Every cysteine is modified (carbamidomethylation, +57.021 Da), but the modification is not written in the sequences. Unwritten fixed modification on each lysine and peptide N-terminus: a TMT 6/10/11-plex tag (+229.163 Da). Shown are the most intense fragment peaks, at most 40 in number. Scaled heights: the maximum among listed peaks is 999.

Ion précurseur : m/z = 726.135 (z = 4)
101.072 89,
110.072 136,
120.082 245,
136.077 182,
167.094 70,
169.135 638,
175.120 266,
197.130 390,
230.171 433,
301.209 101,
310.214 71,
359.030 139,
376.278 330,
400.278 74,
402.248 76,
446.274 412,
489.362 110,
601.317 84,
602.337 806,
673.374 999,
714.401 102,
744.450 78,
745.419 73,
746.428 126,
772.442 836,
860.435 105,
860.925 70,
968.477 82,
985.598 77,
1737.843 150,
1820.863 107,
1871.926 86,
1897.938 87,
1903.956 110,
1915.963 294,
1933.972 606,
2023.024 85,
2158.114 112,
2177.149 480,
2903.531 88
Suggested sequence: AVSDAVPVPVIASGGVGGLQDLADGITR, carrying a calcium ion in place of two protons (+37.947 Da) at an undetermined site, weak, 40%
Observed mass: 2900.511 Da
Explained peaks:
101.072 89 <imm Q>,
110.072 136 <n/a>,
120.082 245 <n/a>,
136.077 182 <n/a>,
167.094 70 <n/a>,
169.135 638 <VP-CO internal>,
175.120 266 <y(1)>,
197.130 390 <VP internal>,
230.171 433 <intact tag>,
301.209 101 <b(1)>,
310.214 71 <PVI internal>,
359.030 139 <n/a>,
376.278 330 <n/a>,
400.278 74 <b(2)>,
402.248 76 <n/a>,
446.274 412 <y(4)>,
489.362 110 <n/a>,
601.317 84 <n/a>,
602.337 806 <b(4)>,
673.374 999 <b(5)>,
714.401 102 <n/a>,
744.450 78 <a(6)>,
745.419 73 <y(7)>,
746.428 126 <n/a>,
772.442 836 <b(6)>,
860.435 105 <n/a>,
860.925 70 <n/a>,
968.477 82 <n/a>,
985.598 77 <n/a>,
1737.843 150 <y(18)>,
1820.863 107 <n/a>,
1871.926 86 <n/a>,
1897.938 87 <n/a>,
1903.956 110 <n/a>,
1915.963 294 <y(20)-H2O>,
1933.972 606 <y(20)>,
2023.024 85 <n/a>,
2158.114 112 <n/a>,
2177.149 480 <n/a>,
2903.531 88 <n/a>

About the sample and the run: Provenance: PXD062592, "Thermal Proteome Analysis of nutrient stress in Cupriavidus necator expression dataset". This sample is of Cupriavidus necator H16 origin. The sample was digested using trypsin. The instrument used was Q Exactive. The software merged each recognised isotope cluster into one peak at charge 1.